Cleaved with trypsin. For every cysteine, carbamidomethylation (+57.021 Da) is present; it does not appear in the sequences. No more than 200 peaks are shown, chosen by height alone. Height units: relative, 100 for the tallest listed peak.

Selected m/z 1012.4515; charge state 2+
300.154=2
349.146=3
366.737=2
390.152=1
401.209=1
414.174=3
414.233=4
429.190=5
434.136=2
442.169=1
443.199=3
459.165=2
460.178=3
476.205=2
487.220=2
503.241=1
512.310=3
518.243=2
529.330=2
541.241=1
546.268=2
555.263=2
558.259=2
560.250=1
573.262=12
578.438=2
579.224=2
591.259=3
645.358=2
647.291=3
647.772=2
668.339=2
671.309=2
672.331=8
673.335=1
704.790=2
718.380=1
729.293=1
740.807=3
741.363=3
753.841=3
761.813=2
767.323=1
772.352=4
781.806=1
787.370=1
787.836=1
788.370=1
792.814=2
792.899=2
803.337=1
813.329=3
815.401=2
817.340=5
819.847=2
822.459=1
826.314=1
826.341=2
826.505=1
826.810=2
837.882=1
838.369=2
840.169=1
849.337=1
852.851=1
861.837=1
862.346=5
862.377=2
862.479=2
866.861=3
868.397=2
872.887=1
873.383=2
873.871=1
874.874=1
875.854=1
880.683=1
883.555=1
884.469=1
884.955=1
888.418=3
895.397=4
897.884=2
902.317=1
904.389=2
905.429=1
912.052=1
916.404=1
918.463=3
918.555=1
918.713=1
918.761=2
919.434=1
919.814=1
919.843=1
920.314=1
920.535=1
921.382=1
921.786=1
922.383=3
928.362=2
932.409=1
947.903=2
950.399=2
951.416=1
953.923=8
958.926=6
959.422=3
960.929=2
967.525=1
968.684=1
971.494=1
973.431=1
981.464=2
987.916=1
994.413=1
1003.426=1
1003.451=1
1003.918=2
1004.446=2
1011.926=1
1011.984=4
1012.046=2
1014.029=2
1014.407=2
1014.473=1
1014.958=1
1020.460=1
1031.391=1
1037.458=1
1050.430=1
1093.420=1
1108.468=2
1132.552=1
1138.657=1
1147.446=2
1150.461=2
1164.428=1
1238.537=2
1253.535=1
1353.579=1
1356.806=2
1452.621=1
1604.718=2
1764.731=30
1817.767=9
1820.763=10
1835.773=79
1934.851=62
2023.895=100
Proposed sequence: IACDLVDEGM[+15.9949]RTEEEAVA
Posterior probability: 95%
PTMs: oxidation on M10 | Mass error: +0.5 ppm | Bond coverage: 11 of 17 | Precursor neutral mass: 2022.888 Da
Fragment ions: 518.243 y5, 647.291 y6, 1108.468 y10, 460.178 b4, 573.262 b5, 672.331 b6, 787.370 b7, 916.404 b8, 973.431 b9, 753.841 b13++, 1764.731 b15, 1835.773 b16, 1934.851 b17, 442.169 b4-H2O, 555.263 b5-H2O, 873.871 b15-H2O++, 1817.767 b16-H2O, 958.926 b17-H2O++, 1003.426 precursor-H2O++, 2023.895 precursor, 300.154 EAV internal, 673.335 b6 13C, 959.422 b17-H2O++ 13C